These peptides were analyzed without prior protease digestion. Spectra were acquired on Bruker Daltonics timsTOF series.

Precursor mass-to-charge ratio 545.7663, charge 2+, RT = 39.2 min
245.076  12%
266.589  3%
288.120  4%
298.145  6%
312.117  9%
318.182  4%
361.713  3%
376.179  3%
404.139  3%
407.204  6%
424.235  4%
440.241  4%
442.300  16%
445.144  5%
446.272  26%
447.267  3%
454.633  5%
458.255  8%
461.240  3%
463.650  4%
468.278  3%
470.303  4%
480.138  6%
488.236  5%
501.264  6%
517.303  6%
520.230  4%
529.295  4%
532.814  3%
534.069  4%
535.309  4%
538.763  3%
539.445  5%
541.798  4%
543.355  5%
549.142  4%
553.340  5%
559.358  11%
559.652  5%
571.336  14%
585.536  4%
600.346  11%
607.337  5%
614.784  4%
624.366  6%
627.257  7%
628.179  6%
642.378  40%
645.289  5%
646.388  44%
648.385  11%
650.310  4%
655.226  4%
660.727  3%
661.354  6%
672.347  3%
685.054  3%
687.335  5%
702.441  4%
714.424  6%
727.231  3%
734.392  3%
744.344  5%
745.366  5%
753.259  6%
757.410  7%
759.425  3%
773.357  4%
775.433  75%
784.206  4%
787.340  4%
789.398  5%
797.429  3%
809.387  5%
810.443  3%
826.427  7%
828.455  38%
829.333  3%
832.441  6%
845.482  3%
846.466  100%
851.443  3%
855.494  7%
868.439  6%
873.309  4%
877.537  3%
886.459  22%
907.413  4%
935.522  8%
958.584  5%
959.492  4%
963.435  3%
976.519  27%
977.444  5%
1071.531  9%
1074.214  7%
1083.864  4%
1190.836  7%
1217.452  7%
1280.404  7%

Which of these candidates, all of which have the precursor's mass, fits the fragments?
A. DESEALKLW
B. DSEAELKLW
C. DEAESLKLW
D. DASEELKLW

C, peptide DEAESLKLW. Matches (b and y ions) = 9 for A, 7 for B, 11 for C and 6 for D.

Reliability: almost certain, 99%
Matched peaks: 846.466 = y7, 775.433 = y6, 646.388 = y5, 828.455 = y7-H2O, 446.272 = y3, 886.459 = b8, 442.300 = SLKL internal, 245.076 = b2, 559.358 = y4, 458.255 = ESLK internal, 627.257 = b6-H2O, 757.410 = y6-H2O, 868.439 = b8-H2O, 445.144 = b4, 645.289 = b6, 745.366 = a7, 773.357 = b7, 318.182 = y2, 288.120 = a3